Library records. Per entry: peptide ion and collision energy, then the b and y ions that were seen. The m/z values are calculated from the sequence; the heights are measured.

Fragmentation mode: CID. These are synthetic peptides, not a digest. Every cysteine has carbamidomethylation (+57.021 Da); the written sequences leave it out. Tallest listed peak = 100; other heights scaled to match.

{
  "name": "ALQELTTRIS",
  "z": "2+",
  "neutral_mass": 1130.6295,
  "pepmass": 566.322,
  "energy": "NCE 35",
  "mz_array": [185.128,219.134,289.169,313.187,345.711,375.235,410.232,442.230,457.259,474.261,476.283,513.801,530.803,555.314,577.330,656.361,690.414,757.409,819.457,913.510,947.516,1026.594],
  "intensity_array": [0.4,8.1,0.1,1.1,0.1,3.0,0.1,1.4,100.0,5.7,4.8,56.0,0.3,3.8,8.9,3.1,2.8,1.0,3.4,44.5,1.0,1.7],
  "ion": ["b2","y2","y5++","b3","y6++","y3","y7++","b4","b8++","y8++","y4","b9++","y9++","b5","y5","b6","y6","b7","y7","b8","y8","b9"]
}

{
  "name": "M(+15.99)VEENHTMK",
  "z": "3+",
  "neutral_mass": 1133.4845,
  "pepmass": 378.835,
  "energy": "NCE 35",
  "mz_array": [147.113,190.104,247.111,258.634,278.153,315.655,376.154,378.653,379.201,380.176,429.177,444.698,494.232,494.697,505.196,516.260,630.303,759.345],
  "intensity_array": [6.6,0.5,11.4,5.5,3.0,16.4,0.3,2.5,2.5,0.2,6.4,100.0,24.4,32.5,5.0,1.8,1.3,0.8],
  "ion": ["y1","y3++","b2","y4++","y2","y5++","b3","b6++","y3","y6++","b7++","y7++","y8++","b8++","b4","y4","y5","y6"]
}

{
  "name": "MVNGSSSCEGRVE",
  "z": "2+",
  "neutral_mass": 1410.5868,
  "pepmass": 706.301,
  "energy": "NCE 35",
  "mz_array": [231.116,247.129,345.159,375.166,402.181,403.230,418.682,460.251,462.198,489.213,505.714,534.225,576.245,583.240,589.294,591.246,632.774,640.780,663.277,749.325,823.307,836.357,923.389,952.350,1009.371,1010.421,1067.442,1165.472,1181.485,1264.541,1280.554],
  "intensity_array": [10.1,10.4,10.9,1.3,5.0,11.3,0.9,38.4,2.4,8.6,2.0,4.0,5.5,62.4,24.8,58.3,100.0,14.4,4.5,27.4,5.3,44.3,57.5,12.9,4.9,24.8,38.6,32.7,47.6,4.5,1.2],
  "ion": ["b2","y2","b3","y6++","b4","y3","y7++","y4","y8++","b5","y9++","y10++","b6","b11++","y5","y11++","b12++","y12++","b7","y6","b8","y7","y8","b9","b10","y9","y10","b11","y11","b12","y12"]
}

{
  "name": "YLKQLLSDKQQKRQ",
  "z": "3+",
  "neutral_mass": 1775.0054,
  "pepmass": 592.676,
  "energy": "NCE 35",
  "mz_array": [203.128,216.140,267.158,277.155,303.178,323.700,344.198,380.242,405.250,408.246,431.272,465.759,481.271,509.275,533.308,545.319,559.331,565.817,609.348,622.359,646.392,673.377,686.389,687.390,737.425,750.436,759.476,806.978,815.475,815.485,846.508,930.512,961.535,1017.544,1089.630,1130.628,1217.689,1243.712],
  "intensity_array": [0.1,0.1,0.2,3.9,3.1,0.1,2.3,0.1,2.5,36.1,3.7,2.4,0.1,10.5,9.2,2.0,7.6,20.9,0.7,33.3,3.2,1.6,54.7,17.2,2.8,100.0,3.2,7.7,8.2,8.2,1.2,0.9,9.8,1.9,1.7,0.7,0.1,0.2],
  "ion": ["b3++","y3++","b4++","b2","y2","b5++","y5++","b6++","b3","y6++","y3","y7++","b8++","y8++","b4","b9++","y4","y9++","b10++","y10++","b5","b11++","y11++","y5","b12++","y12++","b6","y13++","b13++","y6","b7","y7","b8","y8","b9","y9","b10","y10"]
}

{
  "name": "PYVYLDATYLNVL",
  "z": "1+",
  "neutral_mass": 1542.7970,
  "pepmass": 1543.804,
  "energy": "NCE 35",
  "mz_array": [458.297,523.255,621.361,636.339,722.408,751.366,793.445,822.403,908.472,923.451,1021.556,1086.514,1184.620,1199.598,1283.688,1313.641,1412.710,1446.751],
  "intensity_array": [0.4,8.6,2.8,15.5,1.9,52.9,6.1,28.1,2.8,30.2,8.6,30.2,10.2,36.6,7.9,33.5,100.0,0.1],
  "ion": ["y4","b4","y5","b5","y6","b6","y7","b7","y8","b8","y9","b9","y10","b10","y11","b11","b12","y12"]
}

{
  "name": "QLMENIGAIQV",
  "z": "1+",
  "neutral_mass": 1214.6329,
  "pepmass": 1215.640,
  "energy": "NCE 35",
  "mz_array": [373.190,430.266,487.287,502.233,600.372,616.276,714.414,729.360,786.381,843.457,857.419,970.503,974.498,1087.582,1098.561],
  "intensity_array": [0.4,0.3,0.9,2.3,9.7,4.4,11.1,21.4,4.6,4.6,22.9,100.0,8.0,1.8,58.7],
  "ion": ["b3","y4","y5","b4","y6","b5","y7","b6","b7","y8","b8","b9","y9","y10","b10"]
}

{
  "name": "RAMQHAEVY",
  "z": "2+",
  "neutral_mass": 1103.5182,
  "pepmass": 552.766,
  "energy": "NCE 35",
  "mz_array": [182.081,228.146,244.126,281.150,312.655,348.174,359.186,373.677,410.192,412.695,462.229,474.716,481.229,487.245,618.288,624.303,695.341,746.347,824.383,877.387,923.452,948.424],
  "intensity_array": [2.8,0.3,0.1,6.5,11.6,15.4,1.1,0.1,0.8,100.0,97.4,0.1,0.8,7.2,2.3,11.2,9.4,0.3,12.3,0.2,1.3,0.1],
  "ion": ["y1","b2","b4++","y2","b5++","b6++","b3","y6++","y3","b7++","b8++","y8++","y4","b4","y5","b5","b6","y6","b7","y7","b8","y8"]
}